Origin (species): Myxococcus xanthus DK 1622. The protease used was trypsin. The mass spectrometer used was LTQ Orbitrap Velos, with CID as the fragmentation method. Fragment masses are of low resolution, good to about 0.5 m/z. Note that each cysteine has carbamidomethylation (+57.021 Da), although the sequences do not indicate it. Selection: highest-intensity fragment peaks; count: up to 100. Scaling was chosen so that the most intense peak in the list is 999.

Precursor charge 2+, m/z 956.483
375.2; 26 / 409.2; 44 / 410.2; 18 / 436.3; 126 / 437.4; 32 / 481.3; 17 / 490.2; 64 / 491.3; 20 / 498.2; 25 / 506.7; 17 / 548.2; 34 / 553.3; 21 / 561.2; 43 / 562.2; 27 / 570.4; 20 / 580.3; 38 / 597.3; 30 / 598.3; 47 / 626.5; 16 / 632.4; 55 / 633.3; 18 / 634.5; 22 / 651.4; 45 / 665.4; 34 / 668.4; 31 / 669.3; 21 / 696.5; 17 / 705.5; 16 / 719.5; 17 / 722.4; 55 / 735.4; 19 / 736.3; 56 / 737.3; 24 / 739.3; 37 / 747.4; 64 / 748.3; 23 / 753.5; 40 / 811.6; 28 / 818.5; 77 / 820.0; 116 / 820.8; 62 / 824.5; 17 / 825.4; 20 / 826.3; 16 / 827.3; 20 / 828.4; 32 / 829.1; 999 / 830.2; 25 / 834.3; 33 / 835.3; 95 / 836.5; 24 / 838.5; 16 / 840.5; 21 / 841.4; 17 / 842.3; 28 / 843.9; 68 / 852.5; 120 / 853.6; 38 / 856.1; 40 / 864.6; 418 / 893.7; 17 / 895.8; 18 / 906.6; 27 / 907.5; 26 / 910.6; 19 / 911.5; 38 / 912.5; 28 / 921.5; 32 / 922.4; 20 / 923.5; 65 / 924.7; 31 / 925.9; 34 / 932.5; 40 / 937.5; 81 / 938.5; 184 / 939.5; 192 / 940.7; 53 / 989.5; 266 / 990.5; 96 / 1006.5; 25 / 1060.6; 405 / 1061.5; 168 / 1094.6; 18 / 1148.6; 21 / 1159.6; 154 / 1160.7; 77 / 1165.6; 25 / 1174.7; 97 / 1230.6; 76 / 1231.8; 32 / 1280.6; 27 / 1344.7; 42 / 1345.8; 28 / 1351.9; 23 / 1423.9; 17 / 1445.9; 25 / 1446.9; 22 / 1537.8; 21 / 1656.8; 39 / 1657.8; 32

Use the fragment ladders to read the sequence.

A neutral mass of 1910.951 Da follows from the precursor at m/z 956.483 with charge 2+.

The y series goes from the C-terminus, and its starting value is water plus a proton (19.018):
y(n) 375.2: +356.2 = residues left unassigned
y(n) 490.2: +115.0 = D
y(n) 561.2: +71.0 = A
y(n) 632.4: +71.2 = A
y(n) 747.4: +115.0 = D
y(n) 818.5: +71.1 = A
y(n) 932.5: +114.0 = N
y(n) 989.5: +57.0 = G
y(n) 1060.6: +71.1 = A
y(n) 1159.6: +99.0 = V
y(n) 1230.6: +71.0 = A
y(n) 1344.7: +114.1 = N
y(n) 1445.9: +101.2 = T
y(n) 1656.8: +210.9 = tentatively N + P, order unknown
End of the y ladder to MH+: 255.2 = tentatively R + V, order unknown

Reading from the N-terminal end, the b series starts at a proton (1.007):
b(n) 753.5: +752.5 = residues left unassigned
b(n) 852.5: +99.0 = V
b(n) 923.5: +71.0 = A
b(n) 1094.6: +171.1 = tentatively G + N, order unknown
b(n) 1165.6: +71.0 = A
b(n) 1280.6: +115.0 = D
b(n) 1537.8: +257.2 = tentatively A + W, or C(+57.02) + P, or E + K/Q, or R + T, order unknown
Between the last b ion and the whole peptide (MH+ - H2O): 356.1 = residues left unassigned

That gives [gap 255.2][gap 210.9]TNAVAGNADAAD[gap 356.2]; these steps do not settle the rest.

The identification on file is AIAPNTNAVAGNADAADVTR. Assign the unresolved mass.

AIA weighs 255.158, for the gap of 255.2.
PN weighs 211.096, for the gap of 210.9.
VTR weighs 356.217, for the gap of 356.2.
The whole peptide comes to 1910.945 Da, against 1910.951 measured.

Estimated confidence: 99%
Marked peaks:
| m/z | ion |
|---|---|
| 375.2 | y(3) |
| 490.2 | y(4) |
| 491.3 | y(4) M+1 |
| 561.2 | y(5) |
| 580.3 | y(12)^2+ |
| 632.4 | y(6) |
| 633.3 | y(6) M+1 |
| 665.4 | b(7)-NH3 |
| 735.4 | b(8)-H2O |
| 736.3 | b(8)-NH3 |
| 737.3 | b(8)-NH3 M+1 |
| 747.4 | y(7) |
| 748.3 | y(7) M+1 |
| 753.5 | b(8) |
| 818.5 | y(8) |
| 820.0 | y(17)-H2O^2+ |
| 829.1 | y(17)^2+ |
| 835.3 | b(9)-NH3 |
| 836.5 | b(9)-NH3 M+1 |
| 852.5 | b(9) |
| 853.6 | b(9) M+1 |
| 864.6 | y(18)^2+ |
| 906.6 | b(10)-NH3 |
| 923.5 | b(10) |
| 932.5 | y(9) |
| 989.5 | y(10) |
| 990.5 | y(10) M+1 |
| 1060.6 | y(11) |
| 1061.5 | y(11) M+1 |
| 1094.6 | b(12) |
| 1148.6 | b(13)-NH3 |
| 1159.6 | y(12) |
| 1160.7 | y(12) M+1 |
| 1165.6 | b(13) |
| 1230.6 | y(13) |
| 1231.8 | y(13) M+1 |
| 1280.6 | b(14) |
| 1344.7 | y(14) |
| 1345.8 | y(14) M+1 |
| 1445.9 | y(15) |
| 1446.9 | y(15) M+1 |
| 1537.8 | b(17) |
| 1656.8 | y(17) |
| 1657.8 | y(17) M+1 |